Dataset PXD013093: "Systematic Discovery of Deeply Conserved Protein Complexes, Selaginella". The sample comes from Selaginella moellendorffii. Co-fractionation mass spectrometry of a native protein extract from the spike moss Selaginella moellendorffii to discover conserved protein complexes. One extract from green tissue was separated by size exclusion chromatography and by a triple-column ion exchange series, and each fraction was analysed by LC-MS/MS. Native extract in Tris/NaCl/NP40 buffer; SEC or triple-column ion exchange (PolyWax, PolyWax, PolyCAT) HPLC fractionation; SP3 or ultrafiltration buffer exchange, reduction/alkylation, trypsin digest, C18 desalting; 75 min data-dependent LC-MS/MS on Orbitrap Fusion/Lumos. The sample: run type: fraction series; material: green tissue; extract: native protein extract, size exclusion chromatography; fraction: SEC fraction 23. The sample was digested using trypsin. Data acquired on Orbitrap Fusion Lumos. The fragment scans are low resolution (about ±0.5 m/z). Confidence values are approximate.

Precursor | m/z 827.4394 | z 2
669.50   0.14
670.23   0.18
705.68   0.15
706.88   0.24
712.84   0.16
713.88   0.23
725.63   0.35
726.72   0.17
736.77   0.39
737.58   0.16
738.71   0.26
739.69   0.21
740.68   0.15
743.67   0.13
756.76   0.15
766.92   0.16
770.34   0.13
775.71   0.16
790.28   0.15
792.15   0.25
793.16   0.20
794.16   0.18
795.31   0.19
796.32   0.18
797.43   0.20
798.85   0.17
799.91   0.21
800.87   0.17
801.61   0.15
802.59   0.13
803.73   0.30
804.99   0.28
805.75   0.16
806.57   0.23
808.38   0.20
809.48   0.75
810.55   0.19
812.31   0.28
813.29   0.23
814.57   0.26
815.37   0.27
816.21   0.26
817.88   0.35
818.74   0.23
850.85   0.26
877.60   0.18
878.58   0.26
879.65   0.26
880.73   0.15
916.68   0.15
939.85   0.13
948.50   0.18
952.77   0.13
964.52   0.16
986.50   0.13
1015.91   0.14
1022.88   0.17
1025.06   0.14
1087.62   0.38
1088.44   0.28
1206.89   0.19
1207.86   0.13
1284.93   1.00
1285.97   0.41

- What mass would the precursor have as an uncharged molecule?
  1652.864 Da, obtained as 2 × (m/z − 1.00728).

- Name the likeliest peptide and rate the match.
  AGIQPGDVILEIDGEK
How sure: near certain, 98%
Next best: -

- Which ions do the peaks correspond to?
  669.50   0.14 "n/a"
670.23   0.18 "n/a"
705.68   0.15 "n/a"
706.88   0.24 "n/a"
712.84   0.16 "n/a"
713.88   0.23 "n/a"
725.63   0.35 "n/a"
726.72   0.17 "n/a"
736.77   0.39 "n/a"
737.58   0.16 "n/a"
738.71   0.26 "b8"
739.69   0.21 "n/a"
740.68   0.15 "n/a"
743.67   0.13 "n/a"
756.76   0.15 "n/a"
766.92   0.16 "n/a"
770.34   0.13 "n/a"
775.71   0.16 "n/a"
790.28   0.15 "n/a"
792.15   0.25 "n/a"
793.16   0.20 "n/a"
794.16   0.18 "n/a"
795.31   0.19 "n/a"
796.32   0.18 "n/a"
797.43   0.20 "n/a"
798.85   0.17 "n/a"
799.91   0.21 "n/a"
800.87   0.17 "n/a"
801.61   0.15 "n/a"
802.59   0.13 "n/a"
803.73   0.30 "y7"
804.99   0.28 "n/a"
805.75   0.16 "n/a"
806.57   0.23 "n/a"
808.38   0.20 "n/a"
809.48   0.75 "n/a"
810.55   0.19 "n/a"
812.31   0.28 "n/a"
813.29   0.23 "n/a"
814.57   0.26 "n/a"
815.37   0.27 "n/a"
816.21   0.26 "n/a"
817.88   0.35 "n/a"
818.74   0.23 "n/a"
850.85   0.26 "n/a"
877.60   0.18 "n/a"
878.58   0.26 "n/a"
879.65   0.26 "n/a"
880.73   0.15 "n/a"
916.68   0.15 "y8"
939.85   0.13 "n/a"
948.50   0.18 "n/a"
952.77   0.13 "n/a"
964.52   0.16 "n/a"
986.50   0.13 "n/a"
1015.91   0.14 "y9"
1022.88   0.17 "n/a"
1025.06   0.14 "n/a"
1087.62   0.38 "n/a"
1088.44   0.28 "n/a"
1206.89   0.19 "b12"
1207.86   0.13 "b12 M+1"
1284.93   1.00 "y12"
1285.97   0.41 "y12 M+1"

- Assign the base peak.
  m/z 1284.93 = y12; the last 12 residues (PGDVILEIDGEK), charge 1+.

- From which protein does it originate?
  C-terminal processing peptidase (SELMODRAFT_111680, D8S8M7), residues 118 to 133; number of other genes with the same peptide: 1.

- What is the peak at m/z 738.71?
  The peak at m/z 738.71 comes from b8, that is, the first 8 residues (AGIQPGDV), charge 1+.